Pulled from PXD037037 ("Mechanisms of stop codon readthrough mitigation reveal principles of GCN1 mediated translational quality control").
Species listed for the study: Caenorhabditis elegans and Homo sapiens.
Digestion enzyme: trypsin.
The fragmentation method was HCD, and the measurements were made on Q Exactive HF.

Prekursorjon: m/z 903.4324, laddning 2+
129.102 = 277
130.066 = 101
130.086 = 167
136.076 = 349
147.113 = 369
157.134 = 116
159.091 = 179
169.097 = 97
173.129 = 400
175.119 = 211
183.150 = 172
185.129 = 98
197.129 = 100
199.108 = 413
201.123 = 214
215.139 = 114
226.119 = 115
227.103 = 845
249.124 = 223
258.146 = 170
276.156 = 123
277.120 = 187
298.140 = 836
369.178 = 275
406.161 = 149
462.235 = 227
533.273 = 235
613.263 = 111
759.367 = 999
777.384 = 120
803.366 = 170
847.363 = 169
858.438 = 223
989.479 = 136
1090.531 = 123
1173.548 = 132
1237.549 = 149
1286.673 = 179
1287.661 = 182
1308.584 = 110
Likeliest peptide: SLPEAAM[+15.9949]TMVPEAWEK
Probability: 99%
Other contenders: nothing close
Formula: C79H124N18O26S2; Calculated monoisotopic mass: 1804.8376 Da; Mass error: +7.0 ppm; Explained intensity: 72%; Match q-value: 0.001; Protein match: glutamate synthase (NADH) (CELE_W07E11.1, K8F7V7); Location: 316-331; Protein's organism: Caenorhabditis elegans; Precursor neutral mass: 1804.850 Da; Order taken from the database: S1-L2, P3-A5, P11-E12
Marked peaks: 129.102 (y1-H2O) | 130.086 (y1-NH3) | 147.113 (y1) | 159.091 (W immonium) | 173.129 (a2) | 197.129 (internal VP) | 199.108 (internal PE-CO) | 201.123 (b2) | 227.103 (internal PE) | 258.146 (y2-H2O) | 276.156 (y2) | 298.140 (internal PEA) | 369.178 (internal PEAA) | 462.235 (y3) | 533.273 (y4) | 613.263 (internal PEAWE) | 759.367 (y6) | 803.366 (y14^2+) | 858.438 (y7) | 989.479 (y8) | 1090.531 (y9) | 1237.549 (y10) | 1308.584 (y11)